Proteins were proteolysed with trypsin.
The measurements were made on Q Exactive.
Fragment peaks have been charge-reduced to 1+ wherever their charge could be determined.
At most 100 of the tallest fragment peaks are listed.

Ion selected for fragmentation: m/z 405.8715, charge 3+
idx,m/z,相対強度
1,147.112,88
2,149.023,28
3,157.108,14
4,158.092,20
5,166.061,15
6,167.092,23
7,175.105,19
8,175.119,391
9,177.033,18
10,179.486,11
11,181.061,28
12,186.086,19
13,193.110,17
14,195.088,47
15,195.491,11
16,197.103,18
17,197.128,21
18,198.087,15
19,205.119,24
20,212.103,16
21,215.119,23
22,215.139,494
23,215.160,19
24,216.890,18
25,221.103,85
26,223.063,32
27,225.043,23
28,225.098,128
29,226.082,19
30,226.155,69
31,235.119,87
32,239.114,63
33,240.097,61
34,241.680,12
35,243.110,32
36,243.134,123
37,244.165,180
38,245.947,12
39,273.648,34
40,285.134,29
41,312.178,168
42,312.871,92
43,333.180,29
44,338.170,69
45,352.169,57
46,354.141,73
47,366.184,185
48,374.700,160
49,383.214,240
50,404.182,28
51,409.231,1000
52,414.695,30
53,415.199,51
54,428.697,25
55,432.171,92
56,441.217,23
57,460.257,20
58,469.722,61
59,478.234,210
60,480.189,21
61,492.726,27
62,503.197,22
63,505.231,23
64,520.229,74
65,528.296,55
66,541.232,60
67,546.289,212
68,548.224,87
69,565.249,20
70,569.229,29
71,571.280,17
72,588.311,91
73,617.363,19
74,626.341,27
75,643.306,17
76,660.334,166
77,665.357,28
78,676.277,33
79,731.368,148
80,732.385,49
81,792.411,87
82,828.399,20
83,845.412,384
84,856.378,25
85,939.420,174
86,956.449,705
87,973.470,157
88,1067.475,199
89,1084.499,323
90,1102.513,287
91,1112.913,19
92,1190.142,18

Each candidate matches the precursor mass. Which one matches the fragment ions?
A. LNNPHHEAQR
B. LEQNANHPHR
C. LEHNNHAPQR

B. Matched b and y ion counts: 2 for A, 13 for B and 4 for C.

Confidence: 0.99
Peaks accounted for: {"157.108": "y(1)-H2O", "158.092": "y(1)-NH3", "175.119": "y(1)", "186.086": "int NA", "205.119": "y(3)++", "215.139": "a(2)", "235.119": "int HP", "243.110": "int QN", "243.134": "b(2)", "273.648": "y(4)++", "312.178": "y(2)", "366.184": "y(6)++", "409.231": "y(3)", "414.695": "y(7)-NH3++", "546.289": "y(4)", "643.306": "y(5)-NH3", "660.334": "y(5)", "731.368": "y(6)", "845.412": "y(7)", "956.449": "y(8)-NH3", "973.470": "y(8)", "1084.499": "y(9)-H2O", "1102.513": "y(9)"}